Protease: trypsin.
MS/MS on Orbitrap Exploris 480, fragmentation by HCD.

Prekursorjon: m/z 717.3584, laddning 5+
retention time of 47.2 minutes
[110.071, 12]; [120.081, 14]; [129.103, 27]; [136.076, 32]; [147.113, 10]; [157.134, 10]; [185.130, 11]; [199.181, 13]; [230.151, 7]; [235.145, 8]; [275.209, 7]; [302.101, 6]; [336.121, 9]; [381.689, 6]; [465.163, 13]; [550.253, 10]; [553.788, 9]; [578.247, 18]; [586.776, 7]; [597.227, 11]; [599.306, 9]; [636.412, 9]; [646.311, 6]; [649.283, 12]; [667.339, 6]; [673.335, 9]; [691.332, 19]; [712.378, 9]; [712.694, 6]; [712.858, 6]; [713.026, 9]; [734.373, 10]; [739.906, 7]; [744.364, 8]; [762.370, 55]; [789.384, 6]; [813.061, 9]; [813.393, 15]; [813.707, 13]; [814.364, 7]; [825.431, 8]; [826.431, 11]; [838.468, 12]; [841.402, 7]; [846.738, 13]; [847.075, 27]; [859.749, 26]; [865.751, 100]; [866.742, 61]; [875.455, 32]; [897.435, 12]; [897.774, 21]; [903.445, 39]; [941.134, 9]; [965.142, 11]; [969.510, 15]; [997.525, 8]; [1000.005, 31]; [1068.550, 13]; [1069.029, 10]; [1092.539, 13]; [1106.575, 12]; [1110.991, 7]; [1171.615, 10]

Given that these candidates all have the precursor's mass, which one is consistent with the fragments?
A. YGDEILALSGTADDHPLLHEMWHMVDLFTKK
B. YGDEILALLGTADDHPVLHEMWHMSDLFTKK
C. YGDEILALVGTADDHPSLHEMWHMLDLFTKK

B (YGDEILALLGTADDHPVLHEMWHMSDLFTKK).

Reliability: very high, 99%
Peak identities: 147.11 (y1); 275.21 (y2); 636.41 (y5); 838.47 (y7); 969.51 (y8); 1106.58 (y9); 553.79 (y9^2+); 1000.01 (y16^2+); 712.69 (y17^3+); 789.38 (y19^3+); 813.06 (y20^3+); 846.74 (y21^3+); 865.75 (y22^3+); 903.45 (y23^3+); 941.13 (y24^3+); 336.12 (b3); 465.16 (b4); 578.25 (b5); 691.33 (b6); 762.37 (b7); 875.46 (b8); 841.40 (b16^2+); 129.10 (y1-H2O); 744.36 (b7-H2O); 550.25 (a5); 734.37 (a7); 157.13 (int LA-CO); 185.13 (int LA); 230.15 (int TK); 302.10 (int GDE); 110.07 (imm H); 120.08 (imm F); 136.08 (imm Y); 713.03 (y17^3+ isotope); 813.39 (y20^3+ isotope); 847.08 (y21^3+ isotope)